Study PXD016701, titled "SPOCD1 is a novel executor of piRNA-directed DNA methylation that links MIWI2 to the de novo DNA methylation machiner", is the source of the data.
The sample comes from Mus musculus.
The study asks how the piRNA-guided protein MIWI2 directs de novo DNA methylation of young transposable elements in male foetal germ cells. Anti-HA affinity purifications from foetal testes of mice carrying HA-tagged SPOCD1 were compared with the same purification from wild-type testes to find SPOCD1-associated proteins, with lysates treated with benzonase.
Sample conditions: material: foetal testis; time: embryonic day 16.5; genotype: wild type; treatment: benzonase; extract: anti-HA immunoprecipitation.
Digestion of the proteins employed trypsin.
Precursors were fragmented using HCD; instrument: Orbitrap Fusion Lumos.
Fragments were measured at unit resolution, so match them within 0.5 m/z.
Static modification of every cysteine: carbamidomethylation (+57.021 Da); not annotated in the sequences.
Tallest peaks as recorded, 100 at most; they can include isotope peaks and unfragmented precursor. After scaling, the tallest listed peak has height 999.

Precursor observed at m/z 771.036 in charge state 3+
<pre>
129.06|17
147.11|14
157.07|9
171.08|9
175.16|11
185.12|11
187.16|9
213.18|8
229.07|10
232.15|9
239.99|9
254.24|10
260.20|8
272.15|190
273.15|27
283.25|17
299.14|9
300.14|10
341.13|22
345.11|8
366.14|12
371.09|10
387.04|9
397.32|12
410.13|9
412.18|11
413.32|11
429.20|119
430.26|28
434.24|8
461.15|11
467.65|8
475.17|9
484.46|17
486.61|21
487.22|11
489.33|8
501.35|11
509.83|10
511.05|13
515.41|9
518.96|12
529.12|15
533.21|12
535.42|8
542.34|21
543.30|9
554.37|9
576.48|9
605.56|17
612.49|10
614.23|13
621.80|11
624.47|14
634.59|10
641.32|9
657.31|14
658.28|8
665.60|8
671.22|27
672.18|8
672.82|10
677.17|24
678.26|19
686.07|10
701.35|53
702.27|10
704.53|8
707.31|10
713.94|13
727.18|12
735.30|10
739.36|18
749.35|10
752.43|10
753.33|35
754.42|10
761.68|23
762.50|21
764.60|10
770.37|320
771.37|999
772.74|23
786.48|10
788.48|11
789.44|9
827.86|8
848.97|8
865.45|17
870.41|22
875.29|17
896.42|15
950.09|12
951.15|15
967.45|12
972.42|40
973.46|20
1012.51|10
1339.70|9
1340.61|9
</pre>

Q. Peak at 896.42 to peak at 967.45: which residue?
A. gap=71.03; residue=alanine (A); residue mass=71.04

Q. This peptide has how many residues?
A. Number of residues: 23.

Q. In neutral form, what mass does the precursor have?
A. In daltons, 2310.086, from (m/z − 1.00728) × 3.

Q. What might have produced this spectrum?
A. (pyro)-QQTSSRPQASVGEPSSSGLGDPR (0.99)

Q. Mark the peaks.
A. 157.07 = y1-H2O, 175.16 = y1, 239.99 = b2, 272.15 = y2, 341.13 = b3, 410.13 = b4-H2O, 484.46 = b9^2+, 486.61 = y10^2+, 542.34 = y11-H2O^2+, 605.56 = b12^2+, 614.23 = y6, 671.22 = b6, 672.18 = b6 isotope, 672.82 = y14^2+, 701.35 = y7, 702.27 = y7 isotope, 753.33 = b15-H2O^2+, 788.48 = y8, 875.29 = y9, 896.42 = b8, 967.45 = b9, 972.42 = y10, 973.46 = y10 isotope, 1339.70 = b13, 1340.61 = b13 isotope

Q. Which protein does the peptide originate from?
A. Zinc finger CCCH domain-containing protein 4 (Zc3h4, Q6ZPZ3), residues 835 to 857.